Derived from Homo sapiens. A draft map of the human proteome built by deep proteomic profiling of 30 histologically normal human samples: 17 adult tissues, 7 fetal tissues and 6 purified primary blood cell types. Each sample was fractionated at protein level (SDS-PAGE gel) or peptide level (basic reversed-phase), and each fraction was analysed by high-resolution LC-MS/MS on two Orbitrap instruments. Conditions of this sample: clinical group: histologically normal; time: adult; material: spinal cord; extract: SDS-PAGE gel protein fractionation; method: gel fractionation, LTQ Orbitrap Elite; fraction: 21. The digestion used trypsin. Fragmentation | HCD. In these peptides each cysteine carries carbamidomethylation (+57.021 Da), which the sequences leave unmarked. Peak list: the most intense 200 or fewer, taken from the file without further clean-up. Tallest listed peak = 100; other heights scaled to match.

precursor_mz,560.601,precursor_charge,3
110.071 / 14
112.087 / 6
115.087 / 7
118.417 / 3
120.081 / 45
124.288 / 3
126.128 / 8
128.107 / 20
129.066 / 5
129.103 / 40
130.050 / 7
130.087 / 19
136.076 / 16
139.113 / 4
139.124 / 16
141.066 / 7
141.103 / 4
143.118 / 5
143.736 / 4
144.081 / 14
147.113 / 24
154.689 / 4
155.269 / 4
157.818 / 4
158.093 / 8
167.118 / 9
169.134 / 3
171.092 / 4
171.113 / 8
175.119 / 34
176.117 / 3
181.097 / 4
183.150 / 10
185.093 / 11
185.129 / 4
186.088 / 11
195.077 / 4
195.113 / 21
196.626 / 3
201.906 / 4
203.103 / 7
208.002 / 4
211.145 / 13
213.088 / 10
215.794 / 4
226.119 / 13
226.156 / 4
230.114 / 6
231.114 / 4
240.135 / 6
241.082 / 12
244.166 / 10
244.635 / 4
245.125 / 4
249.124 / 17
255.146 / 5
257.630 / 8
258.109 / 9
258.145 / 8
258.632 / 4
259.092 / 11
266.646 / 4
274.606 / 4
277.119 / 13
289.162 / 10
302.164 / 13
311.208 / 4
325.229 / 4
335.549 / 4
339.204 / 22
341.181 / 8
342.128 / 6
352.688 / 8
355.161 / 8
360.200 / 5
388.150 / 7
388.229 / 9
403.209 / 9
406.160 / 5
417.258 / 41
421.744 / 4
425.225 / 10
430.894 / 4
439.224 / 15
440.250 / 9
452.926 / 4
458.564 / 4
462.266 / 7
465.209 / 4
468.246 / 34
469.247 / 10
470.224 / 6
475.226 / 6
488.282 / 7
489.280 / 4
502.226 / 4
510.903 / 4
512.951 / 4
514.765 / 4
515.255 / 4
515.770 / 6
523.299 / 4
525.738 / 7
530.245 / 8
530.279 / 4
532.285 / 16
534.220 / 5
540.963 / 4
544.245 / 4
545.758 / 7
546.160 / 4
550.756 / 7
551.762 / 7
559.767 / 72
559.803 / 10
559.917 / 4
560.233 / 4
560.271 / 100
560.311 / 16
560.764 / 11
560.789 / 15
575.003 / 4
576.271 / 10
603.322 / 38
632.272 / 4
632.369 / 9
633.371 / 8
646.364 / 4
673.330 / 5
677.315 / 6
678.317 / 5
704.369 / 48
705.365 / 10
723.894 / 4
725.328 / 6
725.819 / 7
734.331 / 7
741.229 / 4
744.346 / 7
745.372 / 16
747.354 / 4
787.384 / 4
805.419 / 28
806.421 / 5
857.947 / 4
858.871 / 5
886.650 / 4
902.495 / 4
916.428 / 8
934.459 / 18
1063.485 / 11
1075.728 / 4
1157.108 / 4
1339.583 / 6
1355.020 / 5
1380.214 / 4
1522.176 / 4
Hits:
1. [Acetyl]-LGQEFEETTADNRK, probability 0.99
Molecular formula: C70H110N20O28; From protein: Myelin P2 protein (PMP2, P02689); Residues: 67-80; Organism: Homo sapiens; Order not shown by the fragments: L1-G2, N12-R13
Explained peaks:
- 704.37: y6
- 120.08: imm. F
- 417.26: y3
- 129.10: y1-H2O
- 603.32: y5
- 805.42: y7
- 147.11: y1
- 195.11: b2-H2O
- 128.11: a1
- 130.09: y1-NH3
- 934.46: y8
- 532.29: y4
- 302.16: y5(2+)
- 1063.49: y9
- 403.21: y7(2+)
- 341.18: b3
- 352.69: y6(2+)
- 725.82: y12-NH3(2+)
- 734.33: y12(2+)
- 388.15: internal EFE-H2O
- 112.09: imm. R-NH3
- 470.22: b4
- 725.33: y12-H2O(2+)
- 534.22: internal QEFE
- 806.42: y7 M+1
- 406.16: internal EFE
- 515.26: y4-NH3
- 266.65: y4(2+)
- 185.13: a2